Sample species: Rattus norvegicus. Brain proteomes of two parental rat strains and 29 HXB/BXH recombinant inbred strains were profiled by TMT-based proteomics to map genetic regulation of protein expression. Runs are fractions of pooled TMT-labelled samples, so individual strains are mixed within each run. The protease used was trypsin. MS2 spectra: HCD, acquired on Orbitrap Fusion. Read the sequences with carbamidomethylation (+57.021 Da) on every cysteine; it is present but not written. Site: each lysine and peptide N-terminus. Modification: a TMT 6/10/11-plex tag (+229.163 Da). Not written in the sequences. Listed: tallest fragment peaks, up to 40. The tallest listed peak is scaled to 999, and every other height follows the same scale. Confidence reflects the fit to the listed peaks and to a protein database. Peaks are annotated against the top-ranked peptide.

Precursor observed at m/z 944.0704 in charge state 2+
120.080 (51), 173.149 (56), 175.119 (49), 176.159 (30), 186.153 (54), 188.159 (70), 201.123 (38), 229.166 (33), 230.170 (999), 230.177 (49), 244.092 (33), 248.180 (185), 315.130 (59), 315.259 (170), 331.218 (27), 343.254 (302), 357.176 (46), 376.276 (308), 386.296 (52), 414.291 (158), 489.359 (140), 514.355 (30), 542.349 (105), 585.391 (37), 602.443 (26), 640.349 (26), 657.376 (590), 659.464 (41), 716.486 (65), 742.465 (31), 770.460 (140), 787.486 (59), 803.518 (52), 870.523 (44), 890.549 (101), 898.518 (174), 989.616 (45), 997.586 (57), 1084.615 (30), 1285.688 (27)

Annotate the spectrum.
376.276 y1+, 489.359 y2+, 602.443 y3+, 659.464 y4+, 716.486 y5+, 803.518 y6+, 890.549 y7+, 989.616 y8+, 343.254 b1+, 414.291 b2+, 542.349 b3+, 657.376 b4+, 770.460 b5+, 898.518 b6+, 997.586 b7+, 1084.615 b8+, 1285.688 b11+, 640.349 b4-NH3+, 315.259 a1+, 386.296 a2+, 514.355 a3+, 742.465 a5+, 870.523 a6+, 244.092 internal QD, 315.130 internal AQD, 357.176 internal QDI, 230.170 cleaved tag

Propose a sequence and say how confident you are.
LAQDIQVSSGGILK
Conf.: 0.99

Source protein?
Ectonucleoside triphosphate diphosphohydrolase 1 (Entpd1, P97687), residues 265 to 278.

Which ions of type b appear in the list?
b1, b2, b3, b4, b5, b6, b7, b8 and b11.

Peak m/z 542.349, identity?
It is b3+ at m/z 542.349: the first 3 residues (LAQ), charge 1+.

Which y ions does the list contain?
y1, y2, y3, y4, y5, y6, y7 and y8.